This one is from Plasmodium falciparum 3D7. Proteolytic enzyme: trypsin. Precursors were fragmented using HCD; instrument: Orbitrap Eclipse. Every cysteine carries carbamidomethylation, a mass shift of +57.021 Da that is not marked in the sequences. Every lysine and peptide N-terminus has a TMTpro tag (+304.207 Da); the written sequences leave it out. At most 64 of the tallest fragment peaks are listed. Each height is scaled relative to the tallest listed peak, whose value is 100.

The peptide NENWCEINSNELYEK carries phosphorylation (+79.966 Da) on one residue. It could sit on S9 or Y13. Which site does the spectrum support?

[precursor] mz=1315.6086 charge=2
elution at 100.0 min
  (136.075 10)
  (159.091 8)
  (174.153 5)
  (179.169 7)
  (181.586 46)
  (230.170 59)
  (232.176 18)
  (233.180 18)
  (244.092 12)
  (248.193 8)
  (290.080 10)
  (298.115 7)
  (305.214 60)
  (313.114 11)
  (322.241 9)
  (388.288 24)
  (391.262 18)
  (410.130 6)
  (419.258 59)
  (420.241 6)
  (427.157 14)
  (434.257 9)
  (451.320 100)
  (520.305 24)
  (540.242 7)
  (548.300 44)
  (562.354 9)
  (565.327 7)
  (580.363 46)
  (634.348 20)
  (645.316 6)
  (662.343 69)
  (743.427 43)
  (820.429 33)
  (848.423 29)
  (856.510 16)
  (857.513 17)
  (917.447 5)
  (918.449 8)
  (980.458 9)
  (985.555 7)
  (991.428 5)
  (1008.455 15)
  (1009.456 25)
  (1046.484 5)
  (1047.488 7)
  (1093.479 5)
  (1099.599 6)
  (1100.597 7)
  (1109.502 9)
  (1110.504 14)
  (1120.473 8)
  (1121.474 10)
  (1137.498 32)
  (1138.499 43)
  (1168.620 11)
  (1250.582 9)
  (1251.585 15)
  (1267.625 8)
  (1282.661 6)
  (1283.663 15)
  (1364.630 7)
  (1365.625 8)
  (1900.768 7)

The modification is assigned to S9: NENWCEINS(+79.97)NELYEK. For y3 at 743.427, y4 at 856.510 and y5 at 985.555, S9 gives a match and placement on Y13 gives none.

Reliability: 99%
Assignments:
immonium Y 136.075
immonium W 159.091
int(EN) 244.092
int(CE) 290.080
whole tag 305.214
a1 391.262
b1 419.258
y1 451.320
a2 520.305
b2 548.300
y2-H2O 562.354
y2 580.363
a3 634.348
b3-NH3 645.316
b3 662.343
y3 743.427
a4 820.429
b4 848.423
y4 856.510
y4 isotope 857.513
a5 980.458
y5 985.555
b5-NH3 991.428
b5 1008.455
y6 1099.599
y6 isotope 1100.597
a6 1109.502
b6-NH3 1120.473
b6-NH3 isotope 1121.474
b6 1137.498
b6 isotope 1138.499
y7-H3PO4 1168.620
b7 1250.582
y8-H3PO4 1282.661
b8 1364.630
b8 isotope 1365.625